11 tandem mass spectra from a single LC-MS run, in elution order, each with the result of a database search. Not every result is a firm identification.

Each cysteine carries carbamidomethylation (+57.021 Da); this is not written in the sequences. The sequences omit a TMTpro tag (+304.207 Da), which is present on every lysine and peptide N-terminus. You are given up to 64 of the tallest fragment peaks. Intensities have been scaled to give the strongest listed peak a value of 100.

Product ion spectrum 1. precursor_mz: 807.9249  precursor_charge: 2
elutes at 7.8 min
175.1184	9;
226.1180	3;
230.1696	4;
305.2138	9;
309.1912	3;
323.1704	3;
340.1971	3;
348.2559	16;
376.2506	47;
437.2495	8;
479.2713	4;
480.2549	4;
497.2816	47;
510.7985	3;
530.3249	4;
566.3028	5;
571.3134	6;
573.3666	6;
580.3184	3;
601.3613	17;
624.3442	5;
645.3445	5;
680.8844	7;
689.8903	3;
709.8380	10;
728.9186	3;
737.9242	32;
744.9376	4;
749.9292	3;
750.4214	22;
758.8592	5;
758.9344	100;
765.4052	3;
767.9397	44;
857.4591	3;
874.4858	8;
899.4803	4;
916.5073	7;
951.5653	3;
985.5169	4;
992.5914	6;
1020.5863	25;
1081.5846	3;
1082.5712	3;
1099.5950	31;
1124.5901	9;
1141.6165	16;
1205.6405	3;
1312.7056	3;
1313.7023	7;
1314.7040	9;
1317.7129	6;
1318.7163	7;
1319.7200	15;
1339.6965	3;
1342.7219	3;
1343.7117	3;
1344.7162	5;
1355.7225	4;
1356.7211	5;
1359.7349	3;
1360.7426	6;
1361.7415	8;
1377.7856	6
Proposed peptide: APGAPPRS[Phospho]PPQR (very high)
Chemical formula: C61[13C]7H113N20[15N]2O21P | Monoisotopic mass: 1613.8364 Da | Protein: Isoform 3 of Na(+)/H(+) exchange regulatory cofactor NHE-RF2 (NHERF2, Q15599-3)
Interpreted peaks:
175.1184: y(1)
497.2816: y(4)
376.2506: b(1)
530.3249: b(3)
601.3613: b(4)
951.5653: b(7)
479.2713: y(4)-H2O
480.2549: y(4)-NH3
566.3028: y(5)-H3PO4
916.5073: y(8)-H3PO4
1141.6165: y(11)-H3PO4
571.3134: y(11)-H3PO4²⁺
1020.5863: b(8)-H3PO4
510.7985: b(8)-H3PO4²⁺
348.2559: a(1)
573.3666: a(4)
758.9344: parent-H3PO4²⁺
226.1180: internal PQ
323.1704: internal PPQ
305.2138: cleaved tag

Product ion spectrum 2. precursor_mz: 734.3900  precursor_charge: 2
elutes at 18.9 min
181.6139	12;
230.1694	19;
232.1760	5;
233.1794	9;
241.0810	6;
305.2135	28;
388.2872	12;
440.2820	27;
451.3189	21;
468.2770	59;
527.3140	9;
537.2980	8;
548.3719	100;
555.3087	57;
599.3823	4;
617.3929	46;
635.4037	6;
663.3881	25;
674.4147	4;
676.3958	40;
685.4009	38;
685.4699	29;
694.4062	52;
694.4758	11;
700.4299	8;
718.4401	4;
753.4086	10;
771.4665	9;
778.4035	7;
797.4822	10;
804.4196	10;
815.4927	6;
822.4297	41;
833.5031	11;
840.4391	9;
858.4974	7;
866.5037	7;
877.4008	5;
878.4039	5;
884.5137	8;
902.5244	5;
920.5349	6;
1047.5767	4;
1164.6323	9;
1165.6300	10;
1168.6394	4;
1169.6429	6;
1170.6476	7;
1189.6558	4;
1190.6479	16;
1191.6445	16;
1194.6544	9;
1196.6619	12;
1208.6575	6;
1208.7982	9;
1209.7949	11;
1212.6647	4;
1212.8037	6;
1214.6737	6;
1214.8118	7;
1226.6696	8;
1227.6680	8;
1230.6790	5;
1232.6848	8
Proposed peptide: YSPTS[Phospho]PK (high)
Chemical formula: C51[13C]14H105N10[15N]4O21P | Monoisotopic mass: 1466.7667 Da | Protein: DNA-directed RNA polymerase II subunit RPB1 (POLR2A, P24928)
Interpreted peaks:
451.3189: y(1)
548.3719: y(2)
468.2770: b(1)
555.3087: b(2)
753.4086: b(4)
617.3929: y(3)-H3PO4
718.4401: y(4)-H3PO4
815.4927: y(5)-H3PO4
902.5244: y(6)-H3PO4
537.2980: b(2)-H2O
822.4297: b(5)-H3PO4
440.2820: a(1)
527.3140: a(2)
685.4009: parent-H3PO4²⁺
305.2135: cleaved tag

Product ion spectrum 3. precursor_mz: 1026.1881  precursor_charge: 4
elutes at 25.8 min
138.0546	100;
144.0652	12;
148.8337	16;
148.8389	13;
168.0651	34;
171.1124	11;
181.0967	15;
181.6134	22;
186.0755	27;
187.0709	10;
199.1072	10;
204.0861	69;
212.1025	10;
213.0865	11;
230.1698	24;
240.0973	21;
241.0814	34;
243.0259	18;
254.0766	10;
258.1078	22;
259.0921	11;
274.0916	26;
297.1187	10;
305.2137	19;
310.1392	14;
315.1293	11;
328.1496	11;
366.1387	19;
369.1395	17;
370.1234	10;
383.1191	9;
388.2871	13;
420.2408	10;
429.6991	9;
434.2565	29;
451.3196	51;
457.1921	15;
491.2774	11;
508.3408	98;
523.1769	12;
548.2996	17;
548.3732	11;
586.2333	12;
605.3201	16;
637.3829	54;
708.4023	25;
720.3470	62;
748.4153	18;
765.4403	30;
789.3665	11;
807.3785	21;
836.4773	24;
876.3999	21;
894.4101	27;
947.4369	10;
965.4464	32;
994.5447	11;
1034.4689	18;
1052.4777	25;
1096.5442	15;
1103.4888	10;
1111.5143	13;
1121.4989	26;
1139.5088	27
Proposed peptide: EGGGDSSASSPTEEEQEQGEIGACS[Phospho]DEGTAQEGK (low) / EGGGDSSASSPT[Phospho]EEEQEQGEIGACSDEGTAQEGK (very low) / EGGGDSSASS[Phospho]PTEEEQEQGEIGACSDEGTAQEGK (very low)
The peaks do not settle the modification site.
Protein: MARCKS-related protein (MARCKSL1, P49006)
Interpreted peaks, taking the likeliest candidate:
451.3196: y(1)
508.3408: y(2)
637.3829: y(3)
765.4403: y(4)
836.4773: y(5)
994.5447: y(7)
434.2565: b(1)
491.2774: b(2)
548.2996: b(3)
605.3201: b(4)
720.3470: b(5)
807.3785: b(6)
894.4101: b(7)
965.4464: b(8)
1052.4777: b(9)
1139.5088: b(10)
748.4153: y(4)-NH3
789.3665: b(6)-H2O
876.3999: b(7)-H2O
947.4369: b(8)-H2O
1034.4689: b(9)-H2O
1121.4989: b(10)-H2O
1111.5143: a(10)
171.1124: internal IG
181.0967: internal PT-H2O
187.0709: internal GE
199.1072: internal PT
240.0973: internal EQ-H2O
241.0814: internal EE-H2O
258.1078: internal EQ
259.0921: internal EE
297.1187: internal EQG-H2O
310.1392: internal PTE-H2O
315.1293: internal EQG
328.1496: internal PTE
457.1921: internal PTEE
586.2333: internal PTEEE
305.2137: cleaved tag

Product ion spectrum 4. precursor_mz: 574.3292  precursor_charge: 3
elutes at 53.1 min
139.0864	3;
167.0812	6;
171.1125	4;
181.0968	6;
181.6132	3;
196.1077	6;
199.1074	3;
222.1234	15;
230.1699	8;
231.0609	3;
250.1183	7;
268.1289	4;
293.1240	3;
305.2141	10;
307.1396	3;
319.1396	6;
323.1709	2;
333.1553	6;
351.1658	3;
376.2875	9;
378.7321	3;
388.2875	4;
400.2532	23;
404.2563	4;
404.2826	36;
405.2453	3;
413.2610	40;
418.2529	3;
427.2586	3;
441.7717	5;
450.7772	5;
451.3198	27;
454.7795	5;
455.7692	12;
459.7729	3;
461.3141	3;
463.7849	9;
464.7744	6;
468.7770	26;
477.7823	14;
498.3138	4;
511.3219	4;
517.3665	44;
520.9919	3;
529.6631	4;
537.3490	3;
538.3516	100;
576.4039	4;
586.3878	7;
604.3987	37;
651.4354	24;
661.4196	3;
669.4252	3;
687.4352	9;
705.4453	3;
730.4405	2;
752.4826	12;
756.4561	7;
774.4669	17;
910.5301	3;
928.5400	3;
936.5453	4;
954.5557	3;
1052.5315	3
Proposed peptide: VLSTS[Phospho]PTISK (very high)
Chemical formula: C61[13C]14H132N13[15N]4O25P | Monoisotopic mass: 1719.9669 Da | Protein: IQ domain-containing protein E (IQCE, Q6IPM2)
Interpreted peaks:
451.3198: y(1)
538.3516: y(2)
651.4354: y(3)
752.4826: y(4)
404.2826: b(1)
517.3665: b(2)
604.3987: b(3)
705.4453: b(4)
586.3878: b(3)-H2O
687.4352: b(4)-H2O
774.4669: b(5)-H3PO4
1052.5315: b(7)-H2O
376.2875: a(1)
576.4039: a(3)
171.1125: internal PT-CO
181.0968: internal PT-H2O
199.1074: internal PT
305.2141: cleaved tag

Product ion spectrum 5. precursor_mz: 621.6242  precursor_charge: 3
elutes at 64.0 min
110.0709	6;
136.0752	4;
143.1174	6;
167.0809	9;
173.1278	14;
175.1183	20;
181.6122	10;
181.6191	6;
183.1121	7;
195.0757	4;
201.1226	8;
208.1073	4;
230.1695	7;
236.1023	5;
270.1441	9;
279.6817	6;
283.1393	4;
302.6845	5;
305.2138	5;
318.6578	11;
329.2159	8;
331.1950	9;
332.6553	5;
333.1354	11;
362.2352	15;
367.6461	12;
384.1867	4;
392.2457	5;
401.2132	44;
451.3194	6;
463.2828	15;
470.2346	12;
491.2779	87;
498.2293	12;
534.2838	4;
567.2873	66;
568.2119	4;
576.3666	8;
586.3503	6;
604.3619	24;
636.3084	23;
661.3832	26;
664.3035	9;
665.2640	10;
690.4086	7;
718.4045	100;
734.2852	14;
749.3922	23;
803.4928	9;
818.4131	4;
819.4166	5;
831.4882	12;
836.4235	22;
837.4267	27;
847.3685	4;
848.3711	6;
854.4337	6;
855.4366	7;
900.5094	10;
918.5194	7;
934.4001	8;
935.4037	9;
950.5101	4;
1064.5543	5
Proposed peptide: GEIGGLSLS[Phospho]PS[Phospho]PER (very high)
Chemical formula: C67[13C]7H126N18[15N]2O31P2 | Monoisotopic mass: 1861.8549 Da | Protein: Scavenger receptor class F member 2 (SCARF2, Q96GP6)
Interpreted peaks:
175.1183: y(1)
401.2132: y(3)
568.2119: y(4)
665.2640: y(5)
333.1354: y(5)²⁺
362.2352: b(1)
491.2779: b(2)
604.3619: b(3)
661.3832: b(4)
718.4045: b(5)
831.4882: b(6)
918.5194: b(7)
384.1867: y(3)-NH3
470.2346: y(4)-H3PO4
567.2873: y(5)-H3PO4
734.2852: y(6)-H3PO4
367.6461: y(6)-H3PO4²⁺
847.3685: y(7)-H3PO4
934.4001: y(8)-H3PO4
586.3503: b(3)-H2O
900.5094: b(7)-H2O
463.2828: a(2)
576.3666: a(3)
690.4086: a(5)
803.4928: a(6)
173.1278: internal LS-CO
183.1121: internal LS-H2O
201.1226: internal LS
305.2138: cleaved tag

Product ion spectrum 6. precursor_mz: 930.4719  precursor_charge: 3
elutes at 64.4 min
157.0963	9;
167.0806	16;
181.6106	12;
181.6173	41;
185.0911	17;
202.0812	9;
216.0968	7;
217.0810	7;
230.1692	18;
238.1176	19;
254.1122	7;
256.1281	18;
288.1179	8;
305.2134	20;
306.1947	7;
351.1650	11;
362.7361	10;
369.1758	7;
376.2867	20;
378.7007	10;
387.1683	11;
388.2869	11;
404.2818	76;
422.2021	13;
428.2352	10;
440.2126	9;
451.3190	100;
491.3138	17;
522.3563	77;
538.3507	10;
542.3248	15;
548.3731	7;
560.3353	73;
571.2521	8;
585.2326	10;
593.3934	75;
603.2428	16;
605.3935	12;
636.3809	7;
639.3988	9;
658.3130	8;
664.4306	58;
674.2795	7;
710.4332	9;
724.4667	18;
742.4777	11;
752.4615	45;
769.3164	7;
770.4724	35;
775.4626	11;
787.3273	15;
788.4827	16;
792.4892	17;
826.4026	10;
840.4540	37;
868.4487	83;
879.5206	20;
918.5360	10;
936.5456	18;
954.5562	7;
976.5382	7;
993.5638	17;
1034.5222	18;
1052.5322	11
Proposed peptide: VSS[Phospho]PLPSPSAMTDAANSQAAAK (very high)
Chemical formula: C103[13C]14H196N27[15N]4O42PS | Monoisotopic mass: 2788.3964 Da | Protein: Transcriptional repressor p66-beta (GATAD2B, Q8WXI9)
Interpreted peaks:
451.3190: y(1)
522.3563: y(2)
593.3934: y(3)
664.4306: y(4)
792.4892: y(5)
879.5206: y(6)
993.5638: y(7)
404.2818: b(1)
491.3138: b(2)
658.3130: b(3)
868.4487: b(5)
1052.5322: b(7)
775.4626: y(5)-NH3
976.5382: y(7)-NH3
560.3353: b(3)-H3PO4
770.4724: b(5)-H3PO4
954.5562: b(7)-H3PO4
1034.5222: b(7)-H2O
376.2867: a(1)
840.4540: a(5)
157.0963: internal PS-CO
167.0806: internal PS-H2O
185.0911: internal PS
202.0812: internal NS
216.0968: internal SQ
217.0810: internal TD
238.1176: internal PSA-H2O
256.1281: internal PSA
288.1179: internal TDA
369.1758: internal PSPS
387.1683: internal PSAM
440.2126: internal PSPSA
571.2521: internal PSPSAM
603.2428: internal PSAMTD
305.2134: cleaved tag

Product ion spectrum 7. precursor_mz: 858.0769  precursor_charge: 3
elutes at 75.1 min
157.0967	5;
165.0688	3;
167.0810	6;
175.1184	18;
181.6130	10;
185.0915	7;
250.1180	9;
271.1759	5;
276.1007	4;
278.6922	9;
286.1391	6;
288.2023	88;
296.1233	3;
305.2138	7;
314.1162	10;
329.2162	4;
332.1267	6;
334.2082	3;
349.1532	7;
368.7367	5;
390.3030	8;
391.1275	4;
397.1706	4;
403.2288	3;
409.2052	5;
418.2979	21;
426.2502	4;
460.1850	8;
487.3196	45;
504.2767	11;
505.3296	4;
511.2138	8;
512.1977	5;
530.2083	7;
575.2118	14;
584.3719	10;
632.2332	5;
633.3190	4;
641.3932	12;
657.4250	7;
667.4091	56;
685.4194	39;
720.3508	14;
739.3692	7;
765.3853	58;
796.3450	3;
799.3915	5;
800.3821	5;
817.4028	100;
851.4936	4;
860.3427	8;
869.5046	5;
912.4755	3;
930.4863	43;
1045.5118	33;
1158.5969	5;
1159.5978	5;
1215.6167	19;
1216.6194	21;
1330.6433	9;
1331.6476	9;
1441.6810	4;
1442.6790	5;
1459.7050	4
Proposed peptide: LS[Phospho]PTPSM[Oxidation]QDGLDLPSETDLR (moderate) / LSPT[Phospho]PSM[Oxidation]QDGLDLPSETDLR (very low)
The peaks do not settle the modification site.
Protein: Cyclin-L1 (CCNL1, Q9UK58)
Interpreted peaks, taking the likeliest candidate:
175.1184: y(1)
288.2023: y(2)
403.2288: y(3)
504.2767: y(4)
633.3190: y(5)
720.3508: y(6)
817.4028: y(7)
409.2052: y(7)²⁺
930.4863: y(8)
1045.5118: y(9)
1158.5969: y(10)
1215.6167: y(11)
1330.6433: y(12)
418.2979: b(1)
271.1759: y(2)-NH3
799.3915: y(7)-H2O
800.3821: y(7)-NH3
912.4755: y(8)-H2O
1441.6810: y(13)-NH3
487.3196: b(2)-H3PO4
584.3719: b(3)-H3PO4
685.4194: b(4)-H3PO4
765.3853: b(4)-H2O
869.5046: b(6)-H3PO4
390.3030: a(1)
157.0967: internal PS-CO
167.0810: internal PS-H2O
185.0915: internal PS
276.1007: internal M[Oxidation]Q
286.1391: internal TPS
314.1162: internal PSM[Oxidation]-H2O
332.1267: internal PSM[Oxidation]
391.1275: internal M[Oxidation]QD
460.1850: internal PSM[Oxidation]Q
530.2083: internal PSETD
575.2118: internal PSM[Oxidation]QD
632.2332: internal PSM[Oxidation]QDG
305.2138: cleaved tag
1159.5978: y(10)+i
1216.6194: y(11)+i
1331.6476: y(12)+i
1442.6790: y(13)-NH3+i

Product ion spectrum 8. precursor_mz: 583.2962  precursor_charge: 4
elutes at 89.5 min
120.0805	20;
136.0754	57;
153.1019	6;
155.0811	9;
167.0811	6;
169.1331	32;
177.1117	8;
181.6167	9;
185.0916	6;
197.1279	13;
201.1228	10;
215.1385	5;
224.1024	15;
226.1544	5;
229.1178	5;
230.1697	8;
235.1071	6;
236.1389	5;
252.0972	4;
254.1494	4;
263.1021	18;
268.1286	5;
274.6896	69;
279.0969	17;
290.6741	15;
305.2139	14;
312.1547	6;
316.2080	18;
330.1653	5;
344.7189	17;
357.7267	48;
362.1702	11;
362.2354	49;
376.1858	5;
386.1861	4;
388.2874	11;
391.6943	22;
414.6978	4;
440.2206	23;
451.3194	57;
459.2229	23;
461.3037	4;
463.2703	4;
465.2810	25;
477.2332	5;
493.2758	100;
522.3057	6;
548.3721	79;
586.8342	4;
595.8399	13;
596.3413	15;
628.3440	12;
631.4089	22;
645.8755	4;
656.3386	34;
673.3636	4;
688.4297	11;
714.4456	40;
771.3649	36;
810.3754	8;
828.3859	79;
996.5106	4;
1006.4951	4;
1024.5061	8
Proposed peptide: GMYDGPVFDLTTT[Phospho]PK (very high)
Chemical formula: C90[13C]14H163N18[15N]4O33PS | Monoisotopic mass: 2329.1562 Da | Protein: Dihydropyrimidinase-related protein 3 (DPYSL3, Q14195)
Interpreted peaks:
451.3194: y(1)
548.3721: y(2)
274.6896: y(2)²⁺
362.2354: b(1)
493.2758: b(2)
656.3386: b(3)
771.3649: b(4)
828.3859: b(5)
1024.5061: b(7)
631.4089: y(3)-H3PO4
316.2080: y(3)-H3PO4²⁺
810.3754: b(5)-H2O
1006.4951: b(7)-H2O
465.2810: a(2)
628.3440: a(3)
996.5106: a(7)
155.0811: internal GP
169.1331: internal PV-CO
197.1279: internal PV
201.1228: internal DL-CO
215.1385: internal LT
229.1178: internal DL
235.1071: internal FD-CO
254.1494: internal GPV
263.1021: internal FD
279.0969: internal YD
312.1547: internal DLT-H2O
330.1653: internal DLT
362.1702: internal VFD
376.1858: internal FDL
459.2229: internal PVFD
477.2332: internal FDLT
120.0805: imm F
136.0754: imm Y
305.2139: cleaved tag

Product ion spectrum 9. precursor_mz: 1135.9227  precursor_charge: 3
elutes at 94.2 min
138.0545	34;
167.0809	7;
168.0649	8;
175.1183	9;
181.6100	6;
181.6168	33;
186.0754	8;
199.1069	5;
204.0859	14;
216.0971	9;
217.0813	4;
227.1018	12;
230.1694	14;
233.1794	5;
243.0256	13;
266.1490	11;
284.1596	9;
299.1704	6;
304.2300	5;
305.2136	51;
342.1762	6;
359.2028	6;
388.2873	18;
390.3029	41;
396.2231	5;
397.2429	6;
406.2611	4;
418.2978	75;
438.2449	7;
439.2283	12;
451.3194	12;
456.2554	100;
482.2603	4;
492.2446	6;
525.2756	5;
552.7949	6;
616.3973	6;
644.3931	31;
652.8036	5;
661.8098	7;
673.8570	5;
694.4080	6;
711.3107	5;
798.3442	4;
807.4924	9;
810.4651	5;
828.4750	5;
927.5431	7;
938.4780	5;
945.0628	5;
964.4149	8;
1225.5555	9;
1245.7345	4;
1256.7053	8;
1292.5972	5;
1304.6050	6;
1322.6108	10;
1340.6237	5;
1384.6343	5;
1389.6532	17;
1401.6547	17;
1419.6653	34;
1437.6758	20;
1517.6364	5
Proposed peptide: LPEPSVLSEVTKPPPCLENSS[Phospho]PPSR (high)
Chemical formula: C134[13C]14H244N33[15N]4O49PS | Monoisotopic mass: 3404.7548 Da | Protein: Protein phosphatase 1 regulatory subunit 12C (PPP1R12C, Q9BZL4)
Interpreted peaks:
175.1183: y(1)
359.2028: y(3)
456.2554: y(4)
1517.6364: y(13)
418.2978: b(1)
644.3931: b(3)
828.4750: b(5)
927.5431: b(6)
1256.7053: b(9)
945.0628: b(12)²⁺
342.1762: y(3)-NH3
438.2449: y(4)-H2O
439.2283: y(4)-NH3
525.2756: y(5)-H3PO4
1225.5555: y(11)-H3PO4
1322.6108: y(12)-H3PO4
661.8098: y(12)-H3PO4²⁺
1419.6653: y(13)-H3PO4
810.4651: b(5)-H2O
390.3029: a(1)
616.3973: a(3)
199.1069: internal PE-CO
217.0813: internal SE
227.1018: internal PE
266.1490: internal PSV-H2O
284.1596: internal PSV
397.2429: internal PSVL
711.3107: internal PPCLEN
305.2136: cleaved tag

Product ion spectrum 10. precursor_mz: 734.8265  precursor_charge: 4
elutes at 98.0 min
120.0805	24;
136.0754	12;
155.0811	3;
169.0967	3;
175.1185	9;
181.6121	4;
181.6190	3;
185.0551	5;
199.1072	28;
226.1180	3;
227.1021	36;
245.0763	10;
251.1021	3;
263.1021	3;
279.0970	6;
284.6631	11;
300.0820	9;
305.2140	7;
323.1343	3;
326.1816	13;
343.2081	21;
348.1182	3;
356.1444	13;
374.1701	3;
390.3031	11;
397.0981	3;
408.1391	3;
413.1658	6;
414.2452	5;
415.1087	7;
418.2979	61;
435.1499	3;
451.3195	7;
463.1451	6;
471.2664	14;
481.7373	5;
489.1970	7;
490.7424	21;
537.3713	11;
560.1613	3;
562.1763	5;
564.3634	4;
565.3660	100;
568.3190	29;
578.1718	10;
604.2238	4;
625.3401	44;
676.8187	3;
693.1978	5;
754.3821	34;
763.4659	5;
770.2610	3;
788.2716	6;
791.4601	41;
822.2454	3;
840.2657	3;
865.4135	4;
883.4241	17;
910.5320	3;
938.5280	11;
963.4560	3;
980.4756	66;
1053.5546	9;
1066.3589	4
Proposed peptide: LFPEFDDS[Phospho]DYDEVPEEGPGAPAR (high) / LFPEFDDSDY[Phospho]DEVPEEGPGAPAR (very low)
The peaks do not settle the modification site.
Chemical formula: C121[13C]7H184N27[15N]2O48P | Monoisotopic mass: 2935.2762 Da | Protein: Arf-GAP with Rho-GAP domain, ANK repeat and PH domain-containing protein 1 (ARAP1, Q96P48)
Interpreted peaks, taking the likeliest candidate:
175.1185: y(1)
343.2081: y(3)
414.2452: y(4)
471.2664: y(5)
568.3190: y(6)
284.6631: y(6)²⁺
625.3401: y(7)
754.3821: y(8)
883.4241: y(9)
980.4756: y(10)
490.7424: y(10)²⁺
418.2979: b(1)
565.3660: b(2)
791.4601: b(4)
938.5280: b(5)
1053.5546: b(6)
326.1816: y(3)-NH3
865.4135: y(9)-H2O
963.4560: y(10)-NH3
481.7373: y(10)-H2O²⁺
390.3031: a(1)
537.3713: a(2)
763.4659: a(4)
910.5320: a(5)
155.0811: internal GP
169.0967: internal AP
199.1072: internal PE-CO
226.1180: internal PGA
227.1021: internal PE
245.0763: internal DE
251.1021: internal DY-CO
263.1021: internal FD
279.0970: internal DY
356.1444: internal PEE
374.1701: internal FPE
408.1391: internal YDE
413.1658: internal PEEG
489.1970: internal PEFD
604.2238: internal PEFDD
120.0805: imm F
136.0754: imm Y
305.2140: cleaved tag

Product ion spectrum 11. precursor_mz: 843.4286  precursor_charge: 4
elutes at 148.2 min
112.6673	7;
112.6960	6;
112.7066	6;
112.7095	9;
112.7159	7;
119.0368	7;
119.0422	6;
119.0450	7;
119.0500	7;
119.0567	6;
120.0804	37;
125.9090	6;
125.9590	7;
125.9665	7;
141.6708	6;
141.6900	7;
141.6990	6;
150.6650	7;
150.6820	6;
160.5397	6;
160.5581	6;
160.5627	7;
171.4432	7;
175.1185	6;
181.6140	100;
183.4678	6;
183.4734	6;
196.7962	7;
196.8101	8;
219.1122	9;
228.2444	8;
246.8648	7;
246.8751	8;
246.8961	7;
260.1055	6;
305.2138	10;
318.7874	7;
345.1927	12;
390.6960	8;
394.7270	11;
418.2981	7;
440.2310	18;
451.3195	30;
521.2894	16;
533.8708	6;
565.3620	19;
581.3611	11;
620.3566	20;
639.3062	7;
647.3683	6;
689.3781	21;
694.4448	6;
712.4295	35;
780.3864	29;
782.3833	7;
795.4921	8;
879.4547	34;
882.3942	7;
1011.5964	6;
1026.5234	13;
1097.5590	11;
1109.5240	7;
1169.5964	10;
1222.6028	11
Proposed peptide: TDVCVFAAQEDLETMQAFAQVFNK (high)
Chemical formula: C137[13C]14H234N32[15N]4O46S2 | Monoisotopic mass: 3369.6870 Da | Protein: eIF5-mimic protein 2 (BZW1, Q7L1Q6)
Interpreted peaks:
451.3195: y(1)
565.3620: y(2)
712.4295: y(3)
521.2894: b(2)
620.3566: b(3)
780.3864: b(4)
879.4547: b(5)
1026.5234: b(6)
1097.5590: b(7)
120.0804: imm F
305.2138: cleaved tag

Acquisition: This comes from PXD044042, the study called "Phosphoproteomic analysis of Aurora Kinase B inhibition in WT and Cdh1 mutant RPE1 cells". The origin of the sample is Homo sapiens. Experimental condition: strain: RPE1; material: cells; tmt mix: wild type and Cdh1 mutant, barasertib and untreated. Proteins were proteolysed with trypsin. Spectra were acquired by HCD fragmentation; the instrument was Orbitrap Eclipse.